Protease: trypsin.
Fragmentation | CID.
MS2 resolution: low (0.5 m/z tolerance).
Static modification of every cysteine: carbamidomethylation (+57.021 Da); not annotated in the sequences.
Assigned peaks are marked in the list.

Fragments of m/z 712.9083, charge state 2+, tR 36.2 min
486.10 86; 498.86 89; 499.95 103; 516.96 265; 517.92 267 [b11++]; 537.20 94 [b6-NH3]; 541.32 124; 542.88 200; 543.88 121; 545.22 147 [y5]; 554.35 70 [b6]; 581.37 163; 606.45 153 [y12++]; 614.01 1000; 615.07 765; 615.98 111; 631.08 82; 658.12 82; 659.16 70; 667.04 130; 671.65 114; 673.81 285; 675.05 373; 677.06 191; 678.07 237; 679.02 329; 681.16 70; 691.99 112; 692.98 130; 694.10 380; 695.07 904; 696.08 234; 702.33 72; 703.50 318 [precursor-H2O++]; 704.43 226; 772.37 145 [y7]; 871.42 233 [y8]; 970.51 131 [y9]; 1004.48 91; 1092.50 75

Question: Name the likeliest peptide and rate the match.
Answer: NVGALVVVKPGEDK
ID confidence: confident, 99%
Other candidates: -

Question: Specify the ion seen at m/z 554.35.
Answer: The peak at m/z 554.35 is assigned to b6, which represents the first 6 residues (NVGALV), charge 1+.

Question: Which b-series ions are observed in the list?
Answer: b6 and b11.

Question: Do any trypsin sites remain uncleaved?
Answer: No site was missed.

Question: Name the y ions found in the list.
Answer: y5, y7, y8, y9 and y12.